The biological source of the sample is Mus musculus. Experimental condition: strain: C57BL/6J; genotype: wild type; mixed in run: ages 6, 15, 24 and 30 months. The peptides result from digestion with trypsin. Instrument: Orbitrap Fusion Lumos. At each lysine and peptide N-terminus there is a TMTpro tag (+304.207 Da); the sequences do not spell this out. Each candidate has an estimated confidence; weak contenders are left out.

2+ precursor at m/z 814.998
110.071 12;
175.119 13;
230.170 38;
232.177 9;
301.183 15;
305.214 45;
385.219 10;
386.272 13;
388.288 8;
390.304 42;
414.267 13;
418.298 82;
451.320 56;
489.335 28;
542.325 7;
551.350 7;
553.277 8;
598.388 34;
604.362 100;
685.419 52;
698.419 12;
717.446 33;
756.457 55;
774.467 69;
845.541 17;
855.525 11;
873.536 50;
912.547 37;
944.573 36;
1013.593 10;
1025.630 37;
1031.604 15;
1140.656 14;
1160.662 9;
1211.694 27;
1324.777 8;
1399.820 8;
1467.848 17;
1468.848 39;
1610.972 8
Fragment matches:
| m/z | ion |
|---|---|
| 451.320 | y1 |
| 598.388 | y2 |
| 685.419 | y3 |
| 756.457 | y4 |
| 855.525 | y5 |
| 912.547 | y6 |
| 1025.630 | y7 |
| 1140.656 | y8 |
| 1211.694 | y9 |
| 418.298 | b1 |
| 489.335 | b2 |
| 604.362 | b3 |
| 717.446 | b4 |
| 774.467 | b5 |
| 873.536 | b6 |
| 944.573 | b7 |
| 1031.604 | b8 |
| 1013.593 | b8-H2O |
| 1160.662 | b9-H2O |
| 390.304 | a1 |
| 845.541 | a6 |
| 305.214 | intact tag |
Possible identities: {"IADLGVASFK": "99%"}
Modifications: only the fixed ones; Elemental formula: C63[13C]14H127N13[15N]4O20; Share of listed intensity explained: 78%; Bond coverage: 9 of 9; Protein match: Receptor-interacting serine/threonine-protein kinase 1 (Ripk1, Q60855); Stretches of unproven order: none